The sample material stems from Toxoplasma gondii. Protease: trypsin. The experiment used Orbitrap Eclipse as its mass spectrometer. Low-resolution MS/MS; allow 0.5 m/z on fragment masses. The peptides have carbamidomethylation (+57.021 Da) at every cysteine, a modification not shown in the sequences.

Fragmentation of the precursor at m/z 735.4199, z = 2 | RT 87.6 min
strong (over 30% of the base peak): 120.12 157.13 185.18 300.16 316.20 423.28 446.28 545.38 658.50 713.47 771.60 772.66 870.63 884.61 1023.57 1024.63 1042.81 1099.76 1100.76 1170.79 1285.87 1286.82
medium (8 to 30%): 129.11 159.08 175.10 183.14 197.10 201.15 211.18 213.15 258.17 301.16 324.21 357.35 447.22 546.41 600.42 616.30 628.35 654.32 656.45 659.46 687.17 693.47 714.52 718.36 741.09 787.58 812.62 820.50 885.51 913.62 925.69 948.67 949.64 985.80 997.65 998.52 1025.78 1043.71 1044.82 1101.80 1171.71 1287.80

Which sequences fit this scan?
AIDAGGDVLLVALSR
Confidence in the match: 0.99

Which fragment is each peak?
a2+ or y1-H2O+	157.13
y1+	175.10
b2+	185.18
b3+	300.16
y3-H2O+	357.35
y4+	446.28
y5+	545.38
b7+	600.42
y6+	658.50
y6+ M+1	659.46
y7+	771.60
y8+	870.63
b10+	925.69
y9+	985.80
y10+	1042.81
y10+ M+1	1043.71
y11+	1099.76
y11+ M+1	1100.76
y12+	1170.79
y12+ M+1	1171.71
y13+	1285.87
y13+ M+1	1286.82